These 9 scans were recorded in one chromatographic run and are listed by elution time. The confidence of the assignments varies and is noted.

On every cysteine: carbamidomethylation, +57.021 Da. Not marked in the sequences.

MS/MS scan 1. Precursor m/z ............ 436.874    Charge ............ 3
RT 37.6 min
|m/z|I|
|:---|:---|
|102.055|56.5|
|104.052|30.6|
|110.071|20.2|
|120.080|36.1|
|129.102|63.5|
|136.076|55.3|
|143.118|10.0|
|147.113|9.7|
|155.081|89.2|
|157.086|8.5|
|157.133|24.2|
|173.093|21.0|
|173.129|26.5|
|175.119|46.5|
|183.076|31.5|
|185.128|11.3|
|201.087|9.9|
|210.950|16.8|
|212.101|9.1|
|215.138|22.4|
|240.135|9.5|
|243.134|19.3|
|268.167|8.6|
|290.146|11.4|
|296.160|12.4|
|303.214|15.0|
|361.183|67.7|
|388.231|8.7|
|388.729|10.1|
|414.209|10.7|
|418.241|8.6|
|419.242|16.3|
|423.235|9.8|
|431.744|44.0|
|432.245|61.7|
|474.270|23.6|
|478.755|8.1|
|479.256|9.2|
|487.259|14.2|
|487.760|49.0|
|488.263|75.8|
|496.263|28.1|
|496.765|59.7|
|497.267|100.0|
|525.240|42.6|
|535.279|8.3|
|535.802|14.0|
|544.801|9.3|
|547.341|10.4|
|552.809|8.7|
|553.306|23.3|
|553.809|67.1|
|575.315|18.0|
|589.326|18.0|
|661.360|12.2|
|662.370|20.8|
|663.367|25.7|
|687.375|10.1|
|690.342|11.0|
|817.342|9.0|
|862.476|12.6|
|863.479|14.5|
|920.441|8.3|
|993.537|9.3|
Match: MEKETDTLADR
Confidence: 90%
Runners-up: none found
Order not shown by the fragments: M1-T5
Labelled peaks:
  361.183 y3+
  102.055 imm E
  175.119 y1+
  104.052 imm M
  474.270 y4+
  575.315 y5+
  290.146 y2+
  690.342 y6+
  817.342 b7-H2O+

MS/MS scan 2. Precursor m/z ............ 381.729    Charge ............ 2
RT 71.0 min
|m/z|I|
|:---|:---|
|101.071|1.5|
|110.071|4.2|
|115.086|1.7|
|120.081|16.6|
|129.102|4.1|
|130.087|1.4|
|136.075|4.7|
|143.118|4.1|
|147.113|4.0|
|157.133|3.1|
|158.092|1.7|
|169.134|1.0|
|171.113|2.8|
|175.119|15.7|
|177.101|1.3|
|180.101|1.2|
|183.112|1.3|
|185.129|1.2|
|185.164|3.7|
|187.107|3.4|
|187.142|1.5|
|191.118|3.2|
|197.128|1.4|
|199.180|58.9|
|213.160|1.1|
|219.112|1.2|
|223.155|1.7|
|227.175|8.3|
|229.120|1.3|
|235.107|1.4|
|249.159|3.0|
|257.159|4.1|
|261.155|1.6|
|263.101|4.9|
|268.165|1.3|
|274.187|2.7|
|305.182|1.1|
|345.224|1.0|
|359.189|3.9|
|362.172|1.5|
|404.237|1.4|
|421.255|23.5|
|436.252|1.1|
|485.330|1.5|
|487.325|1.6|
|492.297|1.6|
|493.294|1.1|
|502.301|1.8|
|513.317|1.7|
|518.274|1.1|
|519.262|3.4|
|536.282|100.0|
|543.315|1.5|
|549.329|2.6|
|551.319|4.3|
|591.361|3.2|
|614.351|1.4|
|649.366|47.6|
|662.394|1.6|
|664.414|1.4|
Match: not identified

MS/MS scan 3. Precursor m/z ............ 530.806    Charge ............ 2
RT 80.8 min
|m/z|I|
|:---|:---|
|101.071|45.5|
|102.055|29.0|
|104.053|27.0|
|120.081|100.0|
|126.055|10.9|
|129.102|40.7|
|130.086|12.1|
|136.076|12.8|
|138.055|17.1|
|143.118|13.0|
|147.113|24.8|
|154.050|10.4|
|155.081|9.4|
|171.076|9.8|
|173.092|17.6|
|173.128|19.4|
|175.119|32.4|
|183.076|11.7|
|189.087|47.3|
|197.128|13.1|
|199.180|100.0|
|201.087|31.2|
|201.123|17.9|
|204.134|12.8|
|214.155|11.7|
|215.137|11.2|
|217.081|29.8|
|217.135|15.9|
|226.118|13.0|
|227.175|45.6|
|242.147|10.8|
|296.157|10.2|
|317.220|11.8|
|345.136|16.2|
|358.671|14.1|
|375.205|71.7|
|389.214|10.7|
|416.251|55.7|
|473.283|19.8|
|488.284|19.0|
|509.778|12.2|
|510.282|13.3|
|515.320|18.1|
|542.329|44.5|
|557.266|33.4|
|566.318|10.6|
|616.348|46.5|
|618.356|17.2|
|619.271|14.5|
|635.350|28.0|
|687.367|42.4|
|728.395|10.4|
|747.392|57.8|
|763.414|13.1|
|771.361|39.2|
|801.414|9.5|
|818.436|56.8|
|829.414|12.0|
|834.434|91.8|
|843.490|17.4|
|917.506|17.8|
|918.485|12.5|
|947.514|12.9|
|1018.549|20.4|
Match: ILFGDVPATK
Confidence: 95%
Runners-up: none found
Order not shown by the fragments: G4-D5, P7-T9
Labelled peaks:
  120.081 imm F
  199.180 a2+
  834.434 y8+
  416.251 y4+
  227.175 b2+
  687.367 y7+
  129.102 y1-H2O+
  147.113 y1+
  515.320 y5+
  947.514 y9+
  130.086 y1-NH3+
Another precursor seems to contribute: DRGVEVDFEPQLGK (3+, m/z 530.27): y2+ 204.134, y3+ 317.220, y5+ 542.329, b5+ 557.266, b7+ 771.361, y7+ 818.436

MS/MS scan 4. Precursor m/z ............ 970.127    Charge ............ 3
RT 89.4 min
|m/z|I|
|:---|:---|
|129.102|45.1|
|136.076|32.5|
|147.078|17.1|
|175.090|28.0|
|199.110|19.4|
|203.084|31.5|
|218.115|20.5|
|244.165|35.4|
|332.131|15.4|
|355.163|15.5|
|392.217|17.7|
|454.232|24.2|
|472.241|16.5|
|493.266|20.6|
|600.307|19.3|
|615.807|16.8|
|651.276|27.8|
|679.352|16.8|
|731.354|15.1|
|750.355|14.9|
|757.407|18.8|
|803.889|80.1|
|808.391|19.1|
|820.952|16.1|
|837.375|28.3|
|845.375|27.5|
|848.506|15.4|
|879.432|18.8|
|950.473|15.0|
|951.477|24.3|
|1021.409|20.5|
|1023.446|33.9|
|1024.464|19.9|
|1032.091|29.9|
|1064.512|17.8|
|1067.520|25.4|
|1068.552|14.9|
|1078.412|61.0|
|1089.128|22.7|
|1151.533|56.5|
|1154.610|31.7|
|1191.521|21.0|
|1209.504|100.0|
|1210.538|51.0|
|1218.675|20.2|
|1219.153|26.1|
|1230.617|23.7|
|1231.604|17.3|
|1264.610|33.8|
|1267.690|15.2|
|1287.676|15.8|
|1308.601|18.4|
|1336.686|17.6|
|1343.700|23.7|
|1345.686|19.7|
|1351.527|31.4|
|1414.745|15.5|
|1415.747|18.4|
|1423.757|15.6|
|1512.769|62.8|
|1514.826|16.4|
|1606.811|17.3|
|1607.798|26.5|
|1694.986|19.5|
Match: unassigned

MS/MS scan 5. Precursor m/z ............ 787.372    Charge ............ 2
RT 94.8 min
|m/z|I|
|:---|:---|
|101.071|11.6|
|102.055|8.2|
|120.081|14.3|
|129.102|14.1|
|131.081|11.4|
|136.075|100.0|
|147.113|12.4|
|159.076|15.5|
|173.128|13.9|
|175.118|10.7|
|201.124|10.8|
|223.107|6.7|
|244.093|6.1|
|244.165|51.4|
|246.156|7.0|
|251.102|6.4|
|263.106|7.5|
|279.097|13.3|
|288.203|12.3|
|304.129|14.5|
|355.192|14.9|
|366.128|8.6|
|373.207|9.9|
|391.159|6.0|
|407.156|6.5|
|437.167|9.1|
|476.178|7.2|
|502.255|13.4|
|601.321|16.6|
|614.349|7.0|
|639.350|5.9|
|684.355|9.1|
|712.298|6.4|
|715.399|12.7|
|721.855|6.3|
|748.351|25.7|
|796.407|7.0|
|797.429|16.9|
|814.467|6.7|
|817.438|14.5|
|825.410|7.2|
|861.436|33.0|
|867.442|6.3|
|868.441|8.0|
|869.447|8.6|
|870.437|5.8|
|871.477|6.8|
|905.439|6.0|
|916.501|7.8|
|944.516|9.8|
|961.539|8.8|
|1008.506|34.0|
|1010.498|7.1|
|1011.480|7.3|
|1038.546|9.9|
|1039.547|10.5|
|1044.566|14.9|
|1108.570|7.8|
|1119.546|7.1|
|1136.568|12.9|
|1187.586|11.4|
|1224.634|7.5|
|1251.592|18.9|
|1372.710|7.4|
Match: ASYDQFLM(ox)VEEPK with an M+1 precursor
Confidence: 90%
Runners-up: none found
Order not shown by the fragments: A1-S2
Labelled peaks:
  136.075 imm Y
  244.165 y2+
  1008.506 y8+
  861.436 y7+
  748.351 y6+
  1251.592 y10+
  601.321 y5+
  159.076 b2+
  355.192 y3-H2O+
  304.129 b3-H2O+
  120.081 imm F
  129.102 y1-H2O+
  502.255 y4+
  279.097 int YD
  1136.568 y9+
  147.113 y1+
  101.071 imm Q
  131.081 a2+
  373.207 y3+
  437.167 b4+
  684.355 y6-CH4SO+
  366.128 int SYD
  102.055 imm E
  1119.546 y9-NH3+
  223.107 int SY-CO
  407.156 int YDQ
  251.102 int SY
  712.298 b6+
  244.093 int DQ
  391.159 int DQF

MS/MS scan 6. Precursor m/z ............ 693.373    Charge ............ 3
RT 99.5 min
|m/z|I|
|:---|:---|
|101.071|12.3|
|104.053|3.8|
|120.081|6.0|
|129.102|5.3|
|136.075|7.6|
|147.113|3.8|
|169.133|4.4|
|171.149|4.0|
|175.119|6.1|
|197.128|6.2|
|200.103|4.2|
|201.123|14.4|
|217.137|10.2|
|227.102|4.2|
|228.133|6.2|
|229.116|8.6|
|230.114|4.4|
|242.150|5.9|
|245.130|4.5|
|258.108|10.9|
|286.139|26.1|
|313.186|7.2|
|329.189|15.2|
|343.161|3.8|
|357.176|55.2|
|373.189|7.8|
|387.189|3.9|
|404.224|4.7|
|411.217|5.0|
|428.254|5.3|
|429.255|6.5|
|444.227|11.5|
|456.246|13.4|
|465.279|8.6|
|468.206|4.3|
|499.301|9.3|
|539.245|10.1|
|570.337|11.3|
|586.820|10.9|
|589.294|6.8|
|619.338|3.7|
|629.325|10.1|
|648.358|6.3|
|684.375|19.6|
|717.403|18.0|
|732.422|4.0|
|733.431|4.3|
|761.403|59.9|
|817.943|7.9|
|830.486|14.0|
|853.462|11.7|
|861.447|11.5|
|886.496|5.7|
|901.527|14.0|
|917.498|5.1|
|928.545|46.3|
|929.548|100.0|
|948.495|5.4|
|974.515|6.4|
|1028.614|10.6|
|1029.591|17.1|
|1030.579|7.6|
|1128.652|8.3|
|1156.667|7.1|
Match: MLQALPEIPLAERPDAASR
Confidence: 90%
Runners-up: none found
Order not shown by the fragments: M1-L2, P6-E7, I8-D15, A16-S18
Labelled peaks:
  761.403 y14++
  101.071 imm Q
  853.462 y16++
  444.227 b4+
  217.137 a2+
  817.943 y15++
  373.189 b3+
  648.358 y12++
  175.119 y1+
  917.498 y17++
  404.224 y4+
  245.130 b2+
  104.053 imm M
Another precursor seems to contribute: DLGAVPVITSGNLK (2+, m/z 692.40): y1+ 147.113, b2+ 229.116, b3+ 286.139, b4+ 357.176, b5+ 456.246, y6+ 619.338, y7+ 732.422, y9+ 928.545

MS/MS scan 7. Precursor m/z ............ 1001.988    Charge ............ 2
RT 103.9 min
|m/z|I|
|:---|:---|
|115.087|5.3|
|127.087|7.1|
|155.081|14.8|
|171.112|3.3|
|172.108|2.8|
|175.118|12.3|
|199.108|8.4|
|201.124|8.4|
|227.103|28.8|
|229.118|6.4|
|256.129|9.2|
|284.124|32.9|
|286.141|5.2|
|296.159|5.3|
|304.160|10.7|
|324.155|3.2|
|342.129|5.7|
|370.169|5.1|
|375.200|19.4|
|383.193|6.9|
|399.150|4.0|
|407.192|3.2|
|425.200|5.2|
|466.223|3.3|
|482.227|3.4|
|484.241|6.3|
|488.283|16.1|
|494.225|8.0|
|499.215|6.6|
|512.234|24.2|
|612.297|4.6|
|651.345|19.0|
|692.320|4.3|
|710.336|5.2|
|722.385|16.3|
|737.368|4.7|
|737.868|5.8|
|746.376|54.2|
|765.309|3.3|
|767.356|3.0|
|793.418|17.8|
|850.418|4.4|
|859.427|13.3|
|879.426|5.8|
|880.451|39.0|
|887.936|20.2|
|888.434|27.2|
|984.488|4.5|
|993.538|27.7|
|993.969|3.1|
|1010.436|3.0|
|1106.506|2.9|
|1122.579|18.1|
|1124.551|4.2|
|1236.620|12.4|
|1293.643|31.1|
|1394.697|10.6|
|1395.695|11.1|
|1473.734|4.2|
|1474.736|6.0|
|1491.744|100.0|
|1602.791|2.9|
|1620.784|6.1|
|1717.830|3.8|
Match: DLGPEPTGNELSAAYLAER
Confidence: 99%
Runners-up: none found
Order not shown by the fragments: D1-L2
Labelled peaks:
  1491.744 y14+
  746.376 y14++
  880.451 y8+
  284.124 int GPE
  1293.643 y12+
  227.103 int PE
  993.538 y9+
  888.434 y17++ 13C
  512.234 b5+
  887.936 y17++
  375.200 y3+
  651.345 y5+
  1122.579 y10+
  793.418 y7+
  722.385 y6+
  488.283 y4+
  155.081 int GP
  859.427 y16++
  1236.620 y11+
  175.118 y1+
  1395.695 y13+ 13C
  304.160 y2+
  1394.697 y13+
  256.129 int PTG
  201.124 a2+
  199.108 int PT
  494.225 b5-H2O+
  127.087 int GP-CO
  383.193 b4+
  499.215 int PTGNE
  229.118 b2+
  484.241 a5+
  1620.784 y15+
  1474.736 y14-H2O+ 13C
  737.868 y14-NH3++
  879.426 y17-NH3++
  286.141 b3+
  425.200 int PEPT
  710.336 b7+
  737.368 y14-H2O++
  612.297 int PTGNEL
  850.418 y16-H2O++
  692.320 b7-H2O+
  1473.734 y14-H2O+
  1717.830 y16+
  482.227 int PEPTG
  171.112 int LG
  324.155 int PEP
  767.356 b8+
  1010.436 b10+
  1106.506 b11-NH3+
  1602.791 y15-H2O+

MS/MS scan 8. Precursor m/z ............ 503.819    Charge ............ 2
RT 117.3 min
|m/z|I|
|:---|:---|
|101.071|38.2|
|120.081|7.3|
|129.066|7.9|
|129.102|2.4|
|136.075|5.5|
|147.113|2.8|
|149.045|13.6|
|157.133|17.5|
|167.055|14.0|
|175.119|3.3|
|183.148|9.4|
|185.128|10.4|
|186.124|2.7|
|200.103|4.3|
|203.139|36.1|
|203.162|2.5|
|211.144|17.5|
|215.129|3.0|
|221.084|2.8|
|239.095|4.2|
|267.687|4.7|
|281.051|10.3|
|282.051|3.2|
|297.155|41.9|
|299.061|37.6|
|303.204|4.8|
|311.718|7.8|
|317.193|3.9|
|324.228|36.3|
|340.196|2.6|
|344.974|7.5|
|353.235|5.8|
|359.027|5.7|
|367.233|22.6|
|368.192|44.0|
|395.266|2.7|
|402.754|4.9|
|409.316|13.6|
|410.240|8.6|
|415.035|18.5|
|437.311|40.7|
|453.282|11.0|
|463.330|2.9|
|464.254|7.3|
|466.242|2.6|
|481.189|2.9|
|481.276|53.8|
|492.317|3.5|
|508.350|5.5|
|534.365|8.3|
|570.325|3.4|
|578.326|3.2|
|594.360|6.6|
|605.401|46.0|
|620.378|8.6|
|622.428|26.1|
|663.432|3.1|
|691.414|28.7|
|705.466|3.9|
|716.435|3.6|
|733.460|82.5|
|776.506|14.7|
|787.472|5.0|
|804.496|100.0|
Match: LPIIPAQAIA
Confidence: 90%
Runners-up: none found
Order not shown by the fragments: L1-P2, I9-A10
Labelled peaks:
  804.496 b8+
  733.460 b7+
  481.276 int PAQAI
  605.401 b6+
  368.192 int PAQA
  297.155 int PAQ
  437.311 b4+
  101.071 imm Q
  324.228 b3+
  203.139 y2+
  211.144 b2+
  776.506 a8+
  409.316 a4+
  185.128 y2-H2O+
  183.148 a2+
  410.240 int IPAQ
  620.378 int PIIPAQ
  534.365 b5+
  787.472 b8-NH3+
  200.103 int AQ
  705.466 a7+
  716.435 b7-NH3+
  492.317 int PIIPA
  570.325 y6+
  395.266 int IIPA

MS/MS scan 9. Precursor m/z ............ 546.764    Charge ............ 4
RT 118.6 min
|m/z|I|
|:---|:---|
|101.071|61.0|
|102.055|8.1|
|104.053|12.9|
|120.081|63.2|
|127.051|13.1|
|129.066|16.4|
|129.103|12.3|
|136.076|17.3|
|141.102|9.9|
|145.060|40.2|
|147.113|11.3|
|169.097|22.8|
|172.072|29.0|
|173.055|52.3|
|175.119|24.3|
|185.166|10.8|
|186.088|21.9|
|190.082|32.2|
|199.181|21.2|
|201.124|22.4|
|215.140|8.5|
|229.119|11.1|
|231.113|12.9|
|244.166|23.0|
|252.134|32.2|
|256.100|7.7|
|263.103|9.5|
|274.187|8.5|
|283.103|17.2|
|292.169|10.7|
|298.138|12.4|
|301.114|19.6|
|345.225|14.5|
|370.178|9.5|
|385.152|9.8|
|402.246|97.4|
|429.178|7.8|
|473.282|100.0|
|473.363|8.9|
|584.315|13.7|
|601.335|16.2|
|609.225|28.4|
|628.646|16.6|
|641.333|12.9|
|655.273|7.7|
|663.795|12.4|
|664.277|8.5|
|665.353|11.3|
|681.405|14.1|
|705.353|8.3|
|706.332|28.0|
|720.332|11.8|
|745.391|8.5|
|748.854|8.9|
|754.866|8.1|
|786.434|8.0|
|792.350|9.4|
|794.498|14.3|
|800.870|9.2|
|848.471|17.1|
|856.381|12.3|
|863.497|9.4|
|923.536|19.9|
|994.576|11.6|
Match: no reliable match

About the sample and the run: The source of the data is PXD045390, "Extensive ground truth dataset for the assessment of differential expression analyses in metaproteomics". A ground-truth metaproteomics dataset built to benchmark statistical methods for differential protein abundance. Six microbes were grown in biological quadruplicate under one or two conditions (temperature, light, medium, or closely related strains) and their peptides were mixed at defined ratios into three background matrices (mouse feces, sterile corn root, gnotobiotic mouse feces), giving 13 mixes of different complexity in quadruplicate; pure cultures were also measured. Proteolytic enzyme: trypsin. Precursors were fragmented using HCD; instrument: Orbitrap Exploris 480.